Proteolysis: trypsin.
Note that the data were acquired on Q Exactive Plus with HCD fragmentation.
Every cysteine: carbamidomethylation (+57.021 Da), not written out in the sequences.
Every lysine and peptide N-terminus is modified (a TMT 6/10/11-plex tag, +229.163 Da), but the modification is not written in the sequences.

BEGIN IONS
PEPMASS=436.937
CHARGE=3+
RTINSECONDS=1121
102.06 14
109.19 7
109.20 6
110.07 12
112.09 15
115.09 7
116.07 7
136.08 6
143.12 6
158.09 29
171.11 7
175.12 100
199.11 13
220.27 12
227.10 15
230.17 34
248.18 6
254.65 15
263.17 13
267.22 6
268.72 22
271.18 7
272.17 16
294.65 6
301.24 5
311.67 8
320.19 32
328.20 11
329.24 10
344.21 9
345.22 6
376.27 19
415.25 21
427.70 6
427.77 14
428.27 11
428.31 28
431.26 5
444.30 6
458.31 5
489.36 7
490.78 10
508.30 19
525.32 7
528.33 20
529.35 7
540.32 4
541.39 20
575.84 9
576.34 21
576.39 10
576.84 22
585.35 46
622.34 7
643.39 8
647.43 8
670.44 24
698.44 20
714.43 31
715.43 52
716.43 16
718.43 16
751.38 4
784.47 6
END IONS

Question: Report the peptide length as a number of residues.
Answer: It contains 9 residues.

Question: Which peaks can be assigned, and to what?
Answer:
  175.12 y1 +R
  272.17 y2 +P
  428.27 y3 +R
  525.32 y4 +P
  263.17 y4²⁺
  320.19 y5²⁺ +N
  490.78 y8²⁺ +VIE
  329.24 b1 +V
  428.31 b2 +V
  541.39 b3 +I
  670.44 b4 +E
  784.47 b5 +N
  158.09 y1-NH3
  508.30 y4-NH3
  254.65 y4-NH3²⁺
  622.34 y5-NH3
  311.67 y5-NH3²⁺
  751.38 y6-NH3
  301.24 a1
  431.26 precursor-NH3³⁺
  102.06 immonium E
  112.09 immonium R-NH3
  230.17 whole tag

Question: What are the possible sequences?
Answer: {"VVIENPRPR": "99%"}

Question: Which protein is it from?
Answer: Alpha-1,4-glucan:maltose-1-phosphate maltosyltransferase (glgE, A0ABX6NFE2), residues 8 to 16.

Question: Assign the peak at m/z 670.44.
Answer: m/z 670.44 = b4; the first 4 residues (VVIE), charge 1+.

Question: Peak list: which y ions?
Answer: y1, y2, y3, y4, y5 and y8.

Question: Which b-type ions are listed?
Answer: b1, b2, b3, b4 and b5.